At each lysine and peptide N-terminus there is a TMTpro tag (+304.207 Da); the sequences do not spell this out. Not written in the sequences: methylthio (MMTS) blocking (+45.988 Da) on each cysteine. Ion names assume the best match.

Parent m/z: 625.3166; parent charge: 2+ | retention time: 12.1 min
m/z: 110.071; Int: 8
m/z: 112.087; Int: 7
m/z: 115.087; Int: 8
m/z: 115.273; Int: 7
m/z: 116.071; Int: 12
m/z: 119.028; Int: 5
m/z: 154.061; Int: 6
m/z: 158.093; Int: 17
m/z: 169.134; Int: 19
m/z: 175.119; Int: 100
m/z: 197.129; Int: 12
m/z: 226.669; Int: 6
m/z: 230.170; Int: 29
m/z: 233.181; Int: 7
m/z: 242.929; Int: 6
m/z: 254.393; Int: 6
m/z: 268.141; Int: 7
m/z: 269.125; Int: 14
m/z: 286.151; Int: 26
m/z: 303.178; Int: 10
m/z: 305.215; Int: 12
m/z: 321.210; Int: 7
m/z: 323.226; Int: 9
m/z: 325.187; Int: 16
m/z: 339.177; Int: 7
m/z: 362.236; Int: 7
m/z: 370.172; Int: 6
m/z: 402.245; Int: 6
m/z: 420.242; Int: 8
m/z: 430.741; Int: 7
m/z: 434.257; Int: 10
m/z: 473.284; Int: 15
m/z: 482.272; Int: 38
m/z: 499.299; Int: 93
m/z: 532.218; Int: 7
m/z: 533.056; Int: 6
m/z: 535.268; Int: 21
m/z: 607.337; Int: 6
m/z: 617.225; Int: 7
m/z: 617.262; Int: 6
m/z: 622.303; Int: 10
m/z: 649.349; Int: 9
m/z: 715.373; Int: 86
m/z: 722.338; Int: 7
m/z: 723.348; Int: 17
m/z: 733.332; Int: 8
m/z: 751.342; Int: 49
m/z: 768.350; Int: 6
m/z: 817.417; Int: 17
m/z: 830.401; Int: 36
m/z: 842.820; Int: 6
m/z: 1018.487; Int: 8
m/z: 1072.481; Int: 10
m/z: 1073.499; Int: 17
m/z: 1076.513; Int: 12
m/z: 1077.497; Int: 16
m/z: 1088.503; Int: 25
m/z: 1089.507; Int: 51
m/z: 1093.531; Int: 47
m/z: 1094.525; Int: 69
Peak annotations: y1 (175.119), y2 (303.178), y3 (402.245), y4 (499.299), y6 (715.373), y7 (830.401), b1 (420.242), b2 (535.268), b3 (622.303), b4 (751.342), y1-NH3 (158.093), y2-NH3 (286.151), y4-NH3 (482.272), b4-H2O (733.332), a4 (723.348), int PV-CO (169.134), int PV (197.129), int PVQ (325.187), immonium R-NH3 (112.087), tag ion (305.215)
Putative IDs:
1) DDSEPVQR	confident, 99%
PTMs: only the fixed ones; Molecular formula: C45[13C]7H85N13[15N]2O20; Theoretical neutral mass: 1248.6271 Da; Explained intensity: 53%; Bonds covered: 7 of 7; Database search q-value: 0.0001; From protein: Ras GTPase-activating protein-binding protein 2 (G3BP2, Q9UN86); Protein positions: 380-387; Specificity: one end was not made by the enzyme

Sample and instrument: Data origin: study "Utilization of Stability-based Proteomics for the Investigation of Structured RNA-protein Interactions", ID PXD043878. The sample comes from Homo sapiens. The sample: strain: LNCaP; material: nuclear lysate. The peptides come from proteins digested with trypsin. Spectra from Orbitrap Exploris 480, fragmentation method HCD.